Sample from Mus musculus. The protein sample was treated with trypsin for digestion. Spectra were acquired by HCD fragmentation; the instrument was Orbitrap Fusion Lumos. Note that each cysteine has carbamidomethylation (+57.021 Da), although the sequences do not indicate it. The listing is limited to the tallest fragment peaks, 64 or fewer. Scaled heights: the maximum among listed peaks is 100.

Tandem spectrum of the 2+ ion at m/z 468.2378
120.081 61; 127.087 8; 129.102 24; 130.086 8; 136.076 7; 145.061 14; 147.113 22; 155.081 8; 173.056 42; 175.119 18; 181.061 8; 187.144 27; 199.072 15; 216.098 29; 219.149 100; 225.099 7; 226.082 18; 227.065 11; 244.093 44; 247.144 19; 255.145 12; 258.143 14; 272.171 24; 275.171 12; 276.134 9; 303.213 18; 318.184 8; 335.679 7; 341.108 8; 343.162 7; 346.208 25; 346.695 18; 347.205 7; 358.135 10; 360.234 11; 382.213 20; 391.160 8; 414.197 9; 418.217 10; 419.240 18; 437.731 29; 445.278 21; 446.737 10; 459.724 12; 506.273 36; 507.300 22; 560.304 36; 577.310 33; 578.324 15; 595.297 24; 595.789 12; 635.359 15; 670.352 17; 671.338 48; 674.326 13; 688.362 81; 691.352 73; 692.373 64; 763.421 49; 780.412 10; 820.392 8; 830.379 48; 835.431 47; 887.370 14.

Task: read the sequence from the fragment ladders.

Converting the precursor at m/z 468.2378 (2+) to neutral mass gives 934.461 Da.

y-ion series, C-terminus onward, starting at 19.018 (water plus a proton):
y1 175.119: +156.101 = R
y2 303.213: +128.094 = K
y3 360.234: +57.021 = G
y4 507.300: +147.066 = F
y(n) 635.359: +128.059 = perhaps Q, or A + G (order unknown)
y(n) 763.421: +128.062 = perhaps Q, or A + G (order unknown)
Interval from the last y ion to the full peptide (MH+): 172.05 = perhaps D + G (order unknown)

b series, read from the N-terminus, beginning at a proton (1.007):
b(n) 173.056: +172.049 = perhaps D + G (order unknown)
b(n) 244.093: +71.037 = A
b(n) 358.135: +114.042 = perhaps N, or G + G

The complement of y 635.359 lies 57.02 from b 244.093: G
The complement of y 635.359 lies 57.02 from b 358.135: G
The complement of y 507.300 lies 71.04 from b 358.135: A

The steps fix [gap 172.049]AGGAFGKR, where a mass stands for residues that they leave open.

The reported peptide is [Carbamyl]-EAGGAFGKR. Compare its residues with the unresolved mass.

[Carbamyl]-E accounts for the 172.049 gap (calc. 172.048).
Calculated mass 934.462 Da; observed 934.461 Da.

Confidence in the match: good
Peaks accounted for:
m/z 120.081: imm(F)
m/z 145.061: a1
m/z 173.056: b1
m/z 175.119: y1
m/z 216.098: a2
m/z 226.082: b2-H2O
m/z 244.093: b2
m/z 276.134: internal GAF
m/z 303.213: y2
m/z 318.184: y6^2+
m/z 346.695: y7^2+
m/z 358.135: b4
m/z 360.234: y3
m/z 382.213: y8^2+
m/z 459.724: prec-NH3^2+
m/z 507.300: y4
m/z 635.359: y6
m/z 763.421: y8